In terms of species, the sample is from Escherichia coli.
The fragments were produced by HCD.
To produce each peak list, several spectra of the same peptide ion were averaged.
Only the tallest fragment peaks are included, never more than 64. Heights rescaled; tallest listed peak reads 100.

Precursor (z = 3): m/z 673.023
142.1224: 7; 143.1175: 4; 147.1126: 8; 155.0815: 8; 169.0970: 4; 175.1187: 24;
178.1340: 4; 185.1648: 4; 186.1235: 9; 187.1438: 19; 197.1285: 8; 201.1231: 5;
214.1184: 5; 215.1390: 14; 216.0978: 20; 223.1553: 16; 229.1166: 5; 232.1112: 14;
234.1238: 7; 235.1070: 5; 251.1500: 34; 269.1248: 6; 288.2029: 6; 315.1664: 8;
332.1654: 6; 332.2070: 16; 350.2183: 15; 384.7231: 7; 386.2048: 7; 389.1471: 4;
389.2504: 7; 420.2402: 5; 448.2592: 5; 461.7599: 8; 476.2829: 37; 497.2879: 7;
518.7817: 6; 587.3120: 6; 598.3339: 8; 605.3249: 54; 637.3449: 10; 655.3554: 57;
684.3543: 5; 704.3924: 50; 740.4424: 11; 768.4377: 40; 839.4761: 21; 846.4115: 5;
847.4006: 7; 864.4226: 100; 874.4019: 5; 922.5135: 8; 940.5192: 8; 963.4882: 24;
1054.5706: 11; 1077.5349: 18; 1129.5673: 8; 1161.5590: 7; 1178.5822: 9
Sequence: HLVFTGIATNVC(cam)VESTLR (very high, 99%)
Elemental formula: C88H145N25O27S; Calculated mass: 2016.0462 Da
Annotated peaks:
864.4226,y7
655.3554,b6
605.3249,y5
704.3924,y6
768.4377,b7
476.2829,y4
251.1500,b2
963.4882,y8
175.1187,y1
839.4761,b8
216.0978,int. TN
187.1438,int. TL-CO
1077.5349,y9
223.1553,a2
332.2070,b3-H2O
350.2183,b3
215.1390,int. TL
740.4424,a7
1054.5706,b10
637.3449,b6-H2O
186.1235,y3-H2O²⁺
1178.5822,y10
922.5135,b9-H2O
461.7599,b9-H2O²⁺
197.1285,int. TL-H2O
940.5192,b9
315.1664,int. TNV
598.3339,b5
389.2504,y3
384.7231,b7²⁺
1161.5590,y10-NH3
386.2048,int. ATNV
847.4006,y7-NH3
497.2879,b4
587.3120,y5-H2O
288.2029,y2
518.7817,b10-H2O²⁺
201.1231,int. VE-CO
420.2402,b8²⁺
846.4115,y7-H2O
229.1166,int. VE
214.1184,int. NV
389.1471,int. C(cam)VE